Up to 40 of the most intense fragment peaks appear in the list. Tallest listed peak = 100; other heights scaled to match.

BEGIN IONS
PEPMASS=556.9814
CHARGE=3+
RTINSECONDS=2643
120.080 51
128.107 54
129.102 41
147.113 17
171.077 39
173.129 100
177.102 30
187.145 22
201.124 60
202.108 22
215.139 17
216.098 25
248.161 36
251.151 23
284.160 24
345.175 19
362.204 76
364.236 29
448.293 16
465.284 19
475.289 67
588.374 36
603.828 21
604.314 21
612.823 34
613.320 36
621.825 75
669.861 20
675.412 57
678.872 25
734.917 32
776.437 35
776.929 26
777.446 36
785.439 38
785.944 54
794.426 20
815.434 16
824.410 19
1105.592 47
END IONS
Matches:
1) VTLLHSQNTSLINTK (prob. 99%)
Formula: C72H125N21O24
Calculated mass: 1667.9206 Da
Precursor error: +1.0 ppm
Matched intensity: 70%
Cleavages seen: 10 of 14
Peak assignments: 147.113 -> y1 | 248.161 -> y2 | 362.204 -> y3 | 475.289 -> y4 | 588.374 -> y5 | 675.412 -> y6 | 1105.592 -> y10 | 621.825 -> y11 2+ | 734.917 -> y13 2+ | 785.439 -> y14 2+ | 201.124 -> b2 | 129.102 -> y1-H2O | 345.175 -> y3-NH3 | 612.823 -> y11-H2O 2+ | 613.320 -> y11-NH3 2+ | 669.861 -> y12-NH3 2+ | 776.929 -> y14-NH3 2+ | 173.129 -> a2 | 187.145 -> internal TL-CO | 215.139 -> internal TL | 216.098 -> internal SQ | 251.151 -> internal LH | 364.236 -> internal LLH | 465.284 -> internal TLLH | 785.944 -> y14 2+ isotope

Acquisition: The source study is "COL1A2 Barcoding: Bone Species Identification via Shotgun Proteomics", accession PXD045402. Sample details: material: bone; organism: Xiphias gladius (swordfish); extract: EDTA-decalcified, heat-gelatinized collagen, trypsin digest. Digestion was done with trypsin. Spectra were recorded on Q Exactive using HCD fragmentation.